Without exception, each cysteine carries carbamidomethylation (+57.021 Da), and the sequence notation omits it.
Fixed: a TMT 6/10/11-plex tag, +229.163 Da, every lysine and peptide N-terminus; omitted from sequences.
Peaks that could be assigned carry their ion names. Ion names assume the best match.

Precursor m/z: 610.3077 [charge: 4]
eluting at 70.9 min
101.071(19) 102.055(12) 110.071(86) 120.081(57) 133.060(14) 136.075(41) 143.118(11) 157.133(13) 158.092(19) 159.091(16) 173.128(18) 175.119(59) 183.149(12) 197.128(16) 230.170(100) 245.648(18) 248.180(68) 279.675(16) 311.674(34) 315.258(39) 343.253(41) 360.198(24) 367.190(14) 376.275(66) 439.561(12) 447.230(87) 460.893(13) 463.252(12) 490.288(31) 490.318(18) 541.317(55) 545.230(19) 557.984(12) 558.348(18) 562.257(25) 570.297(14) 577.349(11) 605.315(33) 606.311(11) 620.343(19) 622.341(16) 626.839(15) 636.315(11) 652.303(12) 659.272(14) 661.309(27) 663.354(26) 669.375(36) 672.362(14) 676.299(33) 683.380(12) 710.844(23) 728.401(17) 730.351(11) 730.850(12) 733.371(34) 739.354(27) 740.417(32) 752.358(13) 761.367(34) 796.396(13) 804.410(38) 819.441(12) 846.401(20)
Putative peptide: unidentified
Precursor neutral mass: 2437.202 Da

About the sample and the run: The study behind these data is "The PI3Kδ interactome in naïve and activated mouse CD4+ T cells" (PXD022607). The sample comes from Mus musculus. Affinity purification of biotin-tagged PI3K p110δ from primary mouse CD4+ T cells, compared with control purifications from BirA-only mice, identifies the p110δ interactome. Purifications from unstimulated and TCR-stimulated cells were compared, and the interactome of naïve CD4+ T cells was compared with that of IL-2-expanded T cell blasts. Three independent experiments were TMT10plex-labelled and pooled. Experimental condition: material: CD4+ T cell blasts; extract: streptavidin affinity purification; mixed: p110δ-AviTag vs control pull-down, unstimulated vs TCR-stimulated. Digestion: trypsin. Fragmentation: HCD; instrument: Q Exactive Plus.